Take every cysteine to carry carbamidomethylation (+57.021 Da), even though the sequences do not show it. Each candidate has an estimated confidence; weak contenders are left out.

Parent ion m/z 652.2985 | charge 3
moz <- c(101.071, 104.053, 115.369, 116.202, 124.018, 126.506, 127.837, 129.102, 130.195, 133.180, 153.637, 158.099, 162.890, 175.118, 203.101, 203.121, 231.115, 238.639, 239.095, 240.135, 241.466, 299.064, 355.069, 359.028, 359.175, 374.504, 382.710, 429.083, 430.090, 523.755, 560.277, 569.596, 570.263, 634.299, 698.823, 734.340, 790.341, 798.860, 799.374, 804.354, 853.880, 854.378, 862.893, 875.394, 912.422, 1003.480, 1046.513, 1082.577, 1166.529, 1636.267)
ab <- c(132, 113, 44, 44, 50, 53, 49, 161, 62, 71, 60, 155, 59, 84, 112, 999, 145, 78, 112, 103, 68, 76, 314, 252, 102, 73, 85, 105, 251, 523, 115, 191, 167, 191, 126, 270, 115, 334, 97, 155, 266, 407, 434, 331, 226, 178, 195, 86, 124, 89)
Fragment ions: a2 = 203.121; y14++ = 862.893; y14-NH3++ = 854.378; y13++ = 798.860; y7 = 875.394; y12++ = 734.340; y14-H2O++ = 853.880; y15++ = 912.422; y10++ = 634.299; y8 = 1003.480; y6 = 804.354; b2 = 231.115; immonium Q = 101.071; y11++ = 698.823; y9 = 1166.529; y4 = 560.277; y13-NH3++ = 790.341; immonium M = 104.053; b3 = 359.175; y1 = 175.118
Best match: MVQEAETYKAEDEQQR
Posterior probability: 0.99
Other possibilities: none found
Calculated mass: 1953.8738 Da | Error: -0.1 ppm | Matched intensity: 56% | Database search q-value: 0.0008 | Measured neutral mass: 1953.874 Da | Residues the ladder does not order: E11-D12, E13-Q15

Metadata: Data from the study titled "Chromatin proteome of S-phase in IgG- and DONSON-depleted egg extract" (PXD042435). This sample is of Xenopus laevis origin. Conditions of this sample: material: egg extract replicating chromatin; fraction: band 07. Proteolytic enzyme: trypsin. The peptides were measured on Orbitrap Fusion Lumos.